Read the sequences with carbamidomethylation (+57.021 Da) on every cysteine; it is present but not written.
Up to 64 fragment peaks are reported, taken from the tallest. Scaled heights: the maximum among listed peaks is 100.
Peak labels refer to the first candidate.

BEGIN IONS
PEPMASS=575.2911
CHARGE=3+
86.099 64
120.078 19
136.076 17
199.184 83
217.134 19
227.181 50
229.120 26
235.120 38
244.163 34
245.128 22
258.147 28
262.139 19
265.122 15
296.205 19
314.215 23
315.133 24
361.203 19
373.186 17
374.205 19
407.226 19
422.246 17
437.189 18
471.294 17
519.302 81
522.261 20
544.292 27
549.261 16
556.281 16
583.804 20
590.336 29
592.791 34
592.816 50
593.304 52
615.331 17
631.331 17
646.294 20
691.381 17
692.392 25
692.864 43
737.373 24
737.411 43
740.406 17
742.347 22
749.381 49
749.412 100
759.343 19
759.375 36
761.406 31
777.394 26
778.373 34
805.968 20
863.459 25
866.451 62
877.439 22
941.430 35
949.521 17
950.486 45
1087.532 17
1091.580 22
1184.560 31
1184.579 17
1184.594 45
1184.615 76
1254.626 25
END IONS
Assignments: {"y3": 422.25, "y4": 519.30, "y5": 590.34, "y6": 737.41, "y7": 866.45, "b3": 315.13, "b6": 646.29, "b7": 759.38, "y2-NH3": 258.15, "y11-NH3++": 615.33, "y13-NH3++": 761.41, "b7-NH3": 742.35, "Imm-L/I": 86.10, "Imm-Y": 136.08}
Matches:
1) GQEYPAIVEFAPFQK (confidence 99%)
Formula: C82H118N18O23; Mass error: -5.9 ppm; Share of listed intensity explained: 25%; Cleavages seen: 8 of 14; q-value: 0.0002; From protein: Regulator of nonsense transcripts 3B (UPF3B, Q9BZI7); Residues: 124-138; Neutral mass: 1722.851 Da; Stretches of unproven order: G1-E3, Y4-A6, F13-K15

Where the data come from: Organism of origin: Homo sapiens. Recorded for this sample: material: induced pluripotent stem cells; strain: 32R1-P32. Proteolysis: trypsin. The measurements were made on TripleTOF 5600.